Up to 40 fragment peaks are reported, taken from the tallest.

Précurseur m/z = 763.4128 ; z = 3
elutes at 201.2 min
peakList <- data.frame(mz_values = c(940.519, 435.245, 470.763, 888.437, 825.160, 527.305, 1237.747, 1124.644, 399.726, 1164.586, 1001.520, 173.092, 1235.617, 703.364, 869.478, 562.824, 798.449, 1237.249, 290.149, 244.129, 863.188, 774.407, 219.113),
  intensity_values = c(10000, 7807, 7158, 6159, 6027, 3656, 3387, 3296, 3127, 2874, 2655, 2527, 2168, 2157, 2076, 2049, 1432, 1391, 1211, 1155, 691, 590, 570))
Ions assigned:
399.726,b8^2+
435.245,b9^2+
470.763,b10^2+
527.305,b11^2+
562.824,b12^2+
703.364,y6
774.407,y7
798.449,b8
869.478,b9
888.437,y8
940.519,b10
1001.520,y9
1124.644,b12
1164.586,y10
1235.617,y11
Ranked matches:
1) RIEAVTGAAALAYLNAAEEQVK	0.80
2) RIEAVTGAAALAYLNGAEEQLK	0.10
Different peptides fit this precursor.
Observed mass: 2287.217 Da

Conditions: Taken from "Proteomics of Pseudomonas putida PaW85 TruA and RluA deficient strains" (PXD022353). Derived from Pseudomonas putida KT2440. Sample details: strain: PaW85 (KT2440 isogenic); material: whole cells; genotype: rluA deletion; medium: M9 glucose + casamino acids; time: mid-log phase. The proteins underwent trypsin digestion. MS used: LTQ Orbitrap XL.